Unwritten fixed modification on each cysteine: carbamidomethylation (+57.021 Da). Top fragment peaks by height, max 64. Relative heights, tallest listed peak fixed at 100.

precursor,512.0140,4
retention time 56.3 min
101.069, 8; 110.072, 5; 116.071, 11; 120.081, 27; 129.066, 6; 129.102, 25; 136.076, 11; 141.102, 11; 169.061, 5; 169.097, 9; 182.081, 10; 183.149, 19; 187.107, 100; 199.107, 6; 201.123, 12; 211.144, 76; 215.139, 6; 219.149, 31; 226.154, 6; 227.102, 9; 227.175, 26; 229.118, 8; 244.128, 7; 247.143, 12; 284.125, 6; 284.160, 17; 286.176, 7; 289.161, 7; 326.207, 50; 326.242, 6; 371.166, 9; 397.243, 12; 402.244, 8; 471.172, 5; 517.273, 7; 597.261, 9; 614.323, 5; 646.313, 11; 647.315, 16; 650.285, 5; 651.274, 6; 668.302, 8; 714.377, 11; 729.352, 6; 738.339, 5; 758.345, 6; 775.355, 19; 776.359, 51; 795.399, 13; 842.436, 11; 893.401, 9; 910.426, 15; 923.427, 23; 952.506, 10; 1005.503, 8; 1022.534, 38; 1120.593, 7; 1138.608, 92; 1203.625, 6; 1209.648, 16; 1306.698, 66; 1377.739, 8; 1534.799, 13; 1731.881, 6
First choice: GQAGPEGAAPAPEEDKKPKPA 90%
Modified residues: none; Chemical formula: C88H141N25O31; Theoretical neutral mass: 2044.0225 Da; Precursor error: +2.1 ppm; Intensity explained: 37%; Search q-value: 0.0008; Protein: Hypoxia up-regulated protein 1 (Hyou1, Q9JKR6); Location: 670-690; Taxon: Mus musculus; Precursor neutral mass: 2044.027 Da; Stretches of unproven order: G1-G4, P5-G7, P12-K19, P20-A21
Annotation: 187.107 (y2); 1138.608 (y10); 1209.648 (y11); 1306.698 (y12); 1377.739 (y13); 1731.881 (y17); 597.261 (b7); 668.302 (b8); 169.097 (y2-H2O); 326.207 (y6-NH3^2); 1120.593 (y10-H2O); 169.061 (b2-NH3); 650.285 (b8-H2O); 651.274 (b8-NH3); 284.125 (internal GPE); 471.172 (internal PEED)

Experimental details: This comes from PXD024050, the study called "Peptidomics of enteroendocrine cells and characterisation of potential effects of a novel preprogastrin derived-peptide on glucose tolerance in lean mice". Sample: Mus musculus. Data were acquired on peptides that had not been treated with a protease. The peptides were measured on Q Exactive.